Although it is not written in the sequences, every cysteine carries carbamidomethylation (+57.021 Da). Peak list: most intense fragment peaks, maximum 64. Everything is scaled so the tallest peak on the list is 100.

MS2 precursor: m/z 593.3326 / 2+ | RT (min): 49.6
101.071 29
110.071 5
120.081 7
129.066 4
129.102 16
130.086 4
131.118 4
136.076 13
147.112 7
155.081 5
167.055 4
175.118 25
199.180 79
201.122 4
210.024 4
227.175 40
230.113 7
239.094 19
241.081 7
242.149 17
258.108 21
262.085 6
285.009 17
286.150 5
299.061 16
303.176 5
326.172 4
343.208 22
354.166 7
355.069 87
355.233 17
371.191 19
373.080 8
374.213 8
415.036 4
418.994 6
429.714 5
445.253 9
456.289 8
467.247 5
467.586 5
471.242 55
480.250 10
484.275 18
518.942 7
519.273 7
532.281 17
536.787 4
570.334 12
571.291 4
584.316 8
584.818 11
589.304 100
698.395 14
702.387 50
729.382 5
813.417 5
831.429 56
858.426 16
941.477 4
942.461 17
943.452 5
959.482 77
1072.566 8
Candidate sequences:
* ILQELGSAAQR (99%)
Modified residues: none
Precursor error: -0.6 ppm
Matched intensity: 66%
Observed mass: 1184.651 Da
Residues the ladder does not order: none
Matched peaks: [(101.071, "Imm-Q"), (175.118, "y1"), (199.180, "a2"), (227.175, "b2"), (230.113, "int SAA"), (242.149, "int LQ"), (258.108, "int QE"), (286.150, "y2-17"), (303.176, "y2"), (355.233, "b3"), (371.191, "int LQE"), (374.213, "y3"), (445.253, "y4"), (467.247, "b4-17"), (471.242, "y9-18^2"), (480.250, "y9^2"), (484.275, "b4"), (532.281, "y5"), (536.787, "y10^2"), (571.291, "y6-18"), (584.818, "precursor-17^2"), (589.304, "y6"), (702.387, "y7"), (813.417, "y8-18"), (831.429, "y8"), (941.477, "y9-18"), (942.461, "y9-17"), (959.482, "y9"), (1072.566, "y10")]

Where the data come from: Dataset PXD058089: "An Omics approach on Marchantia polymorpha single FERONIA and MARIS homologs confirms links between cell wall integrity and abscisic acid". The sample comes from Marchantia polymorpha. Experimental condition: run type: fraction series; material: thallus with rhizoids; pooled conditions: Tak-1, Tak-2, Mpfer-1, Mpmri-1; extract: strong cation exchange fractionation; fraction: SCX fraction 8. enzyme=trypsin. Fragment spectra were generated by HCD and measured on Q Exactive Plus.